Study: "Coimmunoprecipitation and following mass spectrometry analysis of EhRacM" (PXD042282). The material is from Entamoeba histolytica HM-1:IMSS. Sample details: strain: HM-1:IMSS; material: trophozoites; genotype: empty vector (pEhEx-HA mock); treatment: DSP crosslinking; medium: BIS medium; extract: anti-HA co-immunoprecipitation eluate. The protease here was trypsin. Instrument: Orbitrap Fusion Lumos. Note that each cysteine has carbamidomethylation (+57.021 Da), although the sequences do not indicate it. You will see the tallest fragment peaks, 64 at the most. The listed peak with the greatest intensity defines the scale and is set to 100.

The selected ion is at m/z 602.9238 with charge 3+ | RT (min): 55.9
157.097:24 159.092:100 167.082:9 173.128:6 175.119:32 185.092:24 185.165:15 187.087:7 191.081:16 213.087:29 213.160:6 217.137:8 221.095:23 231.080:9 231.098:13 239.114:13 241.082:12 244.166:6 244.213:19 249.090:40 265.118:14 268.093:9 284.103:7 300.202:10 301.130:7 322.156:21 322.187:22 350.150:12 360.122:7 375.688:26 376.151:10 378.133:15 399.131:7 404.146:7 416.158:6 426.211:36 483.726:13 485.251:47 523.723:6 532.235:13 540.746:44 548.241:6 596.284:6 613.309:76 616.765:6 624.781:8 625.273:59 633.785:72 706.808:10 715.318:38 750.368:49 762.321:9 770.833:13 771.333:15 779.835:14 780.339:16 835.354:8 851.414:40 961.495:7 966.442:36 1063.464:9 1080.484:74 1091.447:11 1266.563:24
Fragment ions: 175.119 -> y1 +R, 322.187 -> y2 +F, 485.251 -> y3 +Y, 613.309 -> y4 +Q, 750.368 -> y5 +H, 375.688 -> y5²⁺, 851.414 -> y6 +T, 426.211 -> y6²⁺, 966.442 -> y7 +D, 483.726 -> y7²⁺, 1080.484 -> y8 +N, 540.746 -> y8²⁺, 1266.563 -> y9 +W, 633.785 -> y9²⁺, 715.318 -> y10²⁺ +Y, 779.835 -> y11²⁺ +E, 249.090 -> b2 +M(ox)T, 378.133 -> b3 +E, 596.284 -> y4-NH3, 1063.464 -> y8-NH3, 532.235 -> y8-NH3²⁺, 624.781 -> y9-H2O²⁺, 625.273 -> y9-NH3²⁺, 706.808 -> y10-NH3²⁺, 770.833 -> y11-H2O²⁺, 185.092 -> b2-CH4SO, 231.080 -> b2-H2O, 360.122 -> b3-H2O, 221.095 -> a2, 213.087 -> internal TE-H2O, 231.098 -> internal TE, 239.114 -> internal TH, 301.130 -> internal WN, 322.156 -> internal YW-CO, 350.150 -> internal YW, 416.158 -> internal WND, 159.092 -> imm. W, 771.333 -> y11-H2O²⁺ 13C, 780.339 -> y11²⁺ 13C
First choice: M(ox)TEYWNDTHQYFR
Conf.: 99%
Calculated monoisotopic mass: 1805.7468 Da | Mass error: +1.5 ppm | Intensity explained: 82% | Order taken from the database: M1-T2